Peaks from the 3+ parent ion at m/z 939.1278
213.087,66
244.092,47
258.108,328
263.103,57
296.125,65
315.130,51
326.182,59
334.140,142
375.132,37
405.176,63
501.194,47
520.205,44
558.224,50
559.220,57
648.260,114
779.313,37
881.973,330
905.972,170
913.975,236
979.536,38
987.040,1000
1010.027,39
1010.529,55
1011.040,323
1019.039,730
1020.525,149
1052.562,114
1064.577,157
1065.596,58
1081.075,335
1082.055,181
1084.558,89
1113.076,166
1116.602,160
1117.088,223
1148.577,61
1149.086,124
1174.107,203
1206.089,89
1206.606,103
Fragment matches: 1064.577: y12 | 913.975: y18^2+ | 1019.039: y20^2+ | 1084.558: y21^2+ | 1113.076: y22^2+ | 1148.577: y23^2+ | 1206.089: y24^2+ | 258.108: b3 | 405.176: b4 | 520.205: b5 | 648.260: b7 | 779.313: b8 | 326.182: y3-17 | 881.973: y18-64^2+ | 987.040: y20-64^2+ | 1010.027: y20-18^2+ | 1010.529: y20-17^2+ | 1052.562: y21-64^2+ | 1081.075: y22-64^2+ | 1174.107: y24-64^2+ | 244.092: internal DAG | 334.140: internal AFD | 375.132: internal DAGM | 1149.086: y23^2+ M+1
Suggested sequence: DAAFDAGMPIPAQM(ox)YRPGAAGPVATPAR
Chance of being right: 60%
Other possibilities: DAAFDAGM(ox)PIPAQMYRPGAAGPVATPAR - 25%
The site of the modification is ambiguous.
Protein match: Enzyme (Rmet_4770, Q1LDZ4)
Organism: Cupriavidus metallidurans

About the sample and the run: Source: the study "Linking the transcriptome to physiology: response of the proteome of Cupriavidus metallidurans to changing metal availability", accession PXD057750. The material is from Cupriavidus metallidurans CH34. Sample conditions: medium: Tris-buffered mineral salt medium with sodium gluconate. The proteins were cleaved with trypsin. Instrument: Orbitrap Exploris 480, HCD.